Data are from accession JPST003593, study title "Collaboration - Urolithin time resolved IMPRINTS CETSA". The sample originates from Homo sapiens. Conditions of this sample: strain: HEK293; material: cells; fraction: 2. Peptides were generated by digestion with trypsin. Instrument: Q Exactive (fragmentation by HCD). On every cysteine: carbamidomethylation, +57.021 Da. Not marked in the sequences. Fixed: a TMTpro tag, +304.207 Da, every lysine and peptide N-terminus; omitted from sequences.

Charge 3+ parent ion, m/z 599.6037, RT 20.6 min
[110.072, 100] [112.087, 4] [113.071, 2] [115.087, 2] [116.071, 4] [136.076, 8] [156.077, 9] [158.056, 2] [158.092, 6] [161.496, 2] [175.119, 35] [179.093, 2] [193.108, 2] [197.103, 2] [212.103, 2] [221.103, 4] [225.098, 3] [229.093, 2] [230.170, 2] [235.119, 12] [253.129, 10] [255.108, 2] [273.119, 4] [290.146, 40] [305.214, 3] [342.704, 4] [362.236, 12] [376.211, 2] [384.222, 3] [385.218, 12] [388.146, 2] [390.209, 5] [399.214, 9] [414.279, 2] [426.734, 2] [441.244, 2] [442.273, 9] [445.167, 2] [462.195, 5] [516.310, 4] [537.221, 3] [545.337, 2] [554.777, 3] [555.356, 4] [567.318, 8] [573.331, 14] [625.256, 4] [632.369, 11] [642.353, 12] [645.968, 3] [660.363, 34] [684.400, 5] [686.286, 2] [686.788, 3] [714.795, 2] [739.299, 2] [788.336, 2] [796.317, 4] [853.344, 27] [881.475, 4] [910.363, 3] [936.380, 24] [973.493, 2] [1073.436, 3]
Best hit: GPGGSHM[Oxidation]GGNYGDDR (very high)
Intensity explained: 74%
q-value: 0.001
From protein: RNA-binding protein FUS (FUS, P35637)
Neutral mass: 1795.789 Da
Peptide ends: one end was not made by the enzyme
Order taken from the database: P2-G3, G12-D13
Identified fragments: [(175.119, "y(1)"), (290.146, "y(2)"), (462.195, "y(4)"), (625.256, "y(5)"), (739.299, "y(6)"), (796.317, "y(7)"), (853.344, "y(8)"), (362.236, "b(1)"), (516.310, "b(3)"), (573.331, "b(4)"), (660.363, "b(5)"), (399.214, "b(6)(2+)"), (158.092, "y(1)-NH3"), (273.119, "y(2)-NH3"), (388.146, "y(3)-NH3"), (445.167, "y(4)-NH3"), (936.380, "y(9)-CH4SO"), (1073.436, "y(10)-CH4SO"), (642.353, "b(5)-H2O"), (390.209, "b(6)-H2O(2+)"), (545.337, "a(4)"), (632.369, "a(5)"), (197.103, "int(SH-CO)"), (212.103, "int(PGG)"), (225.098, "int(SH)"), (229.093, "int(GGN)"), (110.072, "imm(H)"), (112.087, "imm(R-NH3)"), (136.076, "imm(Y)"), (305.214, "cleaved tag")]